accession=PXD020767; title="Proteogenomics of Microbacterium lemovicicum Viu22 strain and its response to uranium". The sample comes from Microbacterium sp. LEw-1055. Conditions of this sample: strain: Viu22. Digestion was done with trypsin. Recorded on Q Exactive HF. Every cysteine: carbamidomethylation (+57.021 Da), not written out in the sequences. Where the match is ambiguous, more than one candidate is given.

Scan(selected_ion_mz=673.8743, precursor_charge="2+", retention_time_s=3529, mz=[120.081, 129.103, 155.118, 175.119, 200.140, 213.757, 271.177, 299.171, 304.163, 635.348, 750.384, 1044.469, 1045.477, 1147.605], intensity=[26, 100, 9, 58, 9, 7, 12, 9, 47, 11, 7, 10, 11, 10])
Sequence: AKAAGVVDVVFDR (90%)
Modified residues: none | Theoretical neutral mass: 1345.7354 Da | Intensity explained: 43% | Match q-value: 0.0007 | Precursor neutral mass: 1345.734 Da
Labelled peaks: y1 = 175.12, y5 = 635.35, y6 = 750.38, y11 = 1147.61, b2 = 200.14, b3 = 271.18, int AAGV = 299.17, immonium F = 120.08